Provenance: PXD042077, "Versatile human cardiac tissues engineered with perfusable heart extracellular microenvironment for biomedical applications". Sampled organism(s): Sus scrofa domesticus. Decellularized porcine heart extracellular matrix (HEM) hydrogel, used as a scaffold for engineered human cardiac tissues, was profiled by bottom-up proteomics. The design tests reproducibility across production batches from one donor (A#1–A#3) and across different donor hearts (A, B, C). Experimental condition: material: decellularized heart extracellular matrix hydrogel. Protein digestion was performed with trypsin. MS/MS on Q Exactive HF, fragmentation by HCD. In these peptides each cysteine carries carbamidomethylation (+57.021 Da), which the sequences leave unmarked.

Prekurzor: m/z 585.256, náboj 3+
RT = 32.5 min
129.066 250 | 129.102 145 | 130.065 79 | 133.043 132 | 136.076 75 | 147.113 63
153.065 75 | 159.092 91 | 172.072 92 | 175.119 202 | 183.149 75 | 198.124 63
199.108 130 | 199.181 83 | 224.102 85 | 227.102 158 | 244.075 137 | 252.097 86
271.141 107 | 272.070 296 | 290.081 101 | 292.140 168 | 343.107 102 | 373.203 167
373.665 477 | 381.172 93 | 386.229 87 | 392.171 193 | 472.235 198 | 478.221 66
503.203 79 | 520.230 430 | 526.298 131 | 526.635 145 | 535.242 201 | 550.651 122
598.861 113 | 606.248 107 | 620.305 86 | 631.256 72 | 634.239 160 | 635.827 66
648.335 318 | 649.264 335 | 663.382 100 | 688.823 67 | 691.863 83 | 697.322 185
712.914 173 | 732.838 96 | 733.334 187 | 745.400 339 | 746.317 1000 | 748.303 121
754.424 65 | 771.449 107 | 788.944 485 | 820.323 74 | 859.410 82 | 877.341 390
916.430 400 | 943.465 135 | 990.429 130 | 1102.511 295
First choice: ECAPGHWGLPEQGCR (confidence 99%)
Chemical formula: C73H108N24O23S2 | Calculated mass: 1752.7461 Da | Bonds covered: 9 of 14 | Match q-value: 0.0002 | Residues whose order the peaks leave open: E1-C2, P4-H6, P10-E11, G13-C14
Fragment matches:
746.317 y6
373.665 y6²⁺
520.230 y4
916.430 y8
877.341 b8-H2O
272.070 b2-H2O
1102.511 y9
175.119 y1
535.242 internal PGHWG
392.171 y3
697.322 y12²⁺
292.140 internal PGH
634.239 b6-H2O
227.102 internal PE
133.043 immonium C(cam)
990.429 b9-H2O
199.108 internal PE-CO
343.107 b3-H2O
290.081 b2
732.838 y13²⁺
159.092 immonium W
859.410 y7
503.203 y4-NH3
820.323 b7-H2O
631.256 y5-H2O
478.221 internal PGHW